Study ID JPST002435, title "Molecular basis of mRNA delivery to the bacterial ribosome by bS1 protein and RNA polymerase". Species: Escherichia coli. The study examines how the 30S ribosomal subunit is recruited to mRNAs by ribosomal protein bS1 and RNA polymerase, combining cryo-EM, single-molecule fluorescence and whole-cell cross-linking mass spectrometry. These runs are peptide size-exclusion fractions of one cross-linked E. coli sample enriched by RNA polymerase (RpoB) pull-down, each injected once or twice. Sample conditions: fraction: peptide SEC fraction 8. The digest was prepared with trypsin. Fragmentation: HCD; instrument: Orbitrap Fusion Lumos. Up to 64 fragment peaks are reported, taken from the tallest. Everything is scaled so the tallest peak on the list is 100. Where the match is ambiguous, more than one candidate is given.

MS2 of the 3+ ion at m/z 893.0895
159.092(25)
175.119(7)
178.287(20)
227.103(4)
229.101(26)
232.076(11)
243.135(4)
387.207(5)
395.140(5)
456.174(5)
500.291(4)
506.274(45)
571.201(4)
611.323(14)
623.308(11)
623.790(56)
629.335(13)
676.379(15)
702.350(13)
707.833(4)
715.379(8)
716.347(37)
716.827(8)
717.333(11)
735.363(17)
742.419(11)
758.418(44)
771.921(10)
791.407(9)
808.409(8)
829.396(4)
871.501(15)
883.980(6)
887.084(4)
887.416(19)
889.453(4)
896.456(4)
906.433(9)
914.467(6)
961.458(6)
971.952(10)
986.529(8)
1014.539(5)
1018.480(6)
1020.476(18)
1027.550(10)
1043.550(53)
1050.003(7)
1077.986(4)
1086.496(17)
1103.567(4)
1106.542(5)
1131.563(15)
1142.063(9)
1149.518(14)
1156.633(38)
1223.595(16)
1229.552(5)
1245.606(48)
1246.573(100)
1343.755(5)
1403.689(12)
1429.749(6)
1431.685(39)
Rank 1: AC[Carbamidomethyl]YALRPEGINWPENDDGLPSFR (high, 99%)
Modifications: carbamidomethylation on C2 | Theoretical neutral mass: 2676.2391 Da | Precursor mass error: +2.8 ppm | Share of listed intensity explained: 65% | Bond coverage: 17 of 22 | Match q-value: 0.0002 | Source protein: Exodeoxyribonuclease I (sbcB, P04995) | Stretches of unproven order: A1-C2, P7-E8, G18-L19, P20-F22
Fragment ions: 159.09: immonium W | 175.12: y1 | 227.10: internal PE | 232.08: b2 | 395.14: b3 | 456.17: internal PEND | 506.27: y4 | 571.20: internal PENDD | 623.31: b11(2+) | 623.79: y11(2+) | 676.38: y6 | 707.83: b12-17(2+) | 716.35: b12(2+) | 716.83: y12(2+) | 717.33: y12(2+) M+1 | 735.36: b6 | 791.41: y7 | 829.40: b14(2+) | 887.08: parent-18(3+) | 887.42: parent-17(3+) | 906.43: y8 | 961.46: b8 | 971.95: y17(2+) | 1018.48: b9 | 1020.48: y9 | 1050.00: y18(2+) | 1077.99: b19-17(2+) | 1086.50: b19(2+) | 1103.57: a10 | 1106.54: y19(2+) | 1131.56: b10 | 1142.06: y20(2+) | 1149.52: y10 | 1223.60: y21(2+) | 1229.55: y11-17 | 1245.61: b11 | 1246.57: y11 | 1403.69: a12 | 1431.69: b12